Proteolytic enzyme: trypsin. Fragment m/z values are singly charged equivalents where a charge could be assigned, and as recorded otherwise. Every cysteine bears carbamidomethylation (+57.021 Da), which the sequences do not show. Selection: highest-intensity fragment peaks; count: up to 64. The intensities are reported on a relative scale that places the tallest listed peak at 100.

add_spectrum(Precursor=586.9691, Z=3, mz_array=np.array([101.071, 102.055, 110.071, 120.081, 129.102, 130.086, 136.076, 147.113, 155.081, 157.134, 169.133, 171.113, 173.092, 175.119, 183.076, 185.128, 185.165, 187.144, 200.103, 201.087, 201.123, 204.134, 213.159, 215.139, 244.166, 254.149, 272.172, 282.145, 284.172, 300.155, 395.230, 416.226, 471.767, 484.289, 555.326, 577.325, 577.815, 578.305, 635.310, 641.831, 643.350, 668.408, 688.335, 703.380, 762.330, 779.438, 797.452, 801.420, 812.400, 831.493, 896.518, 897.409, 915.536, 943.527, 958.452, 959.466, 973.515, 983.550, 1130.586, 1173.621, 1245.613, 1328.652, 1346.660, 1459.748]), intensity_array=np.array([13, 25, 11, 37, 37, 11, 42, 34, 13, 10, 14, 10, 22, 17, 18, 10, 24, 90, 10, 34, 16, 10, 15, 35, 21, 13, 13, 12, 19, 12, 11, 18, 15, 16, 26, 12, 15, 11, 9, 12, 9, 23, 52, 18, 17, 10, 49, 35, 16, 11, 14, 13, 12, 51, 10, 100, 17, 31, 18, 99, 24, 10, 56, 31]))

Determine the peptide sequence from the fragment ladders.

The uncharged mass of the precursor at m/z 586.9691 (3+) is 1757.885 Da.

y ladder, starting at 19.018 for water plus a proton, read from the C-terminus:
y1 147.113: +128.095 = K
y2 284.172: +137.059 = H
y4 484.289: +200.117 = a gap consistent with L/I + S, or T + V
y5 555.326: +71.037 = A
y6 668.408: +113.082 = L/I
y7 797.452: +129.044 = E
y8 896.518: +99.066 = V
y9 983.550: +87.032 = S
y10 1130.586: +147.036 = M(+15.99)
y11 1245.613: +115.027 = D
y12 1346.660: +101.047 = T
y13 1459.748: +113.088 = L/I
From the end of the y ladder to the whole peptide (MH+): 299.14 = a gap consistent with L/I + W

Reading the b ions from the N-terminus, with a proton (1.007) as the start:
b2 201.087: +200.080 = a gap consistent with A + E
b3 300.155: +99.068 = V

These singly charged ions give only part of the sequence: [200.080 Da]VLTDM[+15.9949]SVELA[200.117 Da]HK. L stands for leucine or isoleucine, which have the same mass.

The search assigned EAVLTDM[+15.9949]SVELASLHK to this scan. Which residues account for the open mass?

200.080 = EA (calculated 200.080)
200.117 = SL (calculated 200.116)
The whole peptide comes to 1757.887 Da, against 1757.885 measured.

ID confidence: 99%
Interpreted peaks: 1346.660: y12 | 797.452: y7 | 129.102: y1-18 | 201.087: b2 | 147.113: y1 | 983.550: y9 | 1459.748: y13 | 555.326: y5 | 102.055: a1 | 1245.613: y11 | 668.408: y6 | 173.092: a2 | 284.172: y2 | 183.076: b2-18 | 1130.586: y10 | 484.289: y4 | 896.518: y8 | 282.145: b3-18 | 300.155: b3 | 395.230: b4-18 | 110.071: immonium H | 130.086: y1-17 | 779.438: y7-18 | 1328.652: y12-18